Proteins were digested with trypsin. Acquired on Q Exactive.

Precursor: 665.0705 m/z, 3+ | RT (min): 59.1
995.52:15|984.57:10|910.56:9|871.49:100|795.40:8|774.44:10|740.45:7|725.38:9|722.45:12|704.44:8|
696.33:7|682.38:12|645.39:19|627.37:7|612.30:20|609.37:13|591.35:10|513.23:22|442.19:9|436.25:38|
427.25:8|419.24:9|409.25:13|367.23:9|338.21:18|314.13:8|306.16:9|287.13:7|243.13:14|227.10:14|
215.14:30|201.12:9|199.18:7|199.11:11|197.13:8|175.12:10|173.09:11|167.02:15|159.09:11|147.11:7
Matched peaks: 147.11 is y1; 645.39 is y6; 774.44 is y7; 871.49 is y8; 436.25 is y8^2; 984.57 is y9; 243.13 is b2; 427.25 is b4; 627.37 is b6; 740.45 is b7; 910.56 is b9; 338.21 is b3-H2O; 409.25 is b4-H2O; 722.45 is b7-H2O; 215.14 is a2; 199.11 is int(PE-CO); 201.12 is int(VT); 227.10 is int(PE); 287.13 is int(SQA); 314.13 is int(PES); 367.23 is int(GVIP); 442.19 is int(PESQ); 513.23 is int(PESQA); 612.30 is int(PESQAV)
Proposed sequence: EILAVTLLGVIPESQAVLK (99%)
Calculated monoisotopic mass: 1992.1871 Da | Share of listed intensity explained: 72% | Precursor neutral mass: 1992.190 Da | Stretches of unproven order: E1-I2, L3-A4, V5-T6, L8-G9, S14-L18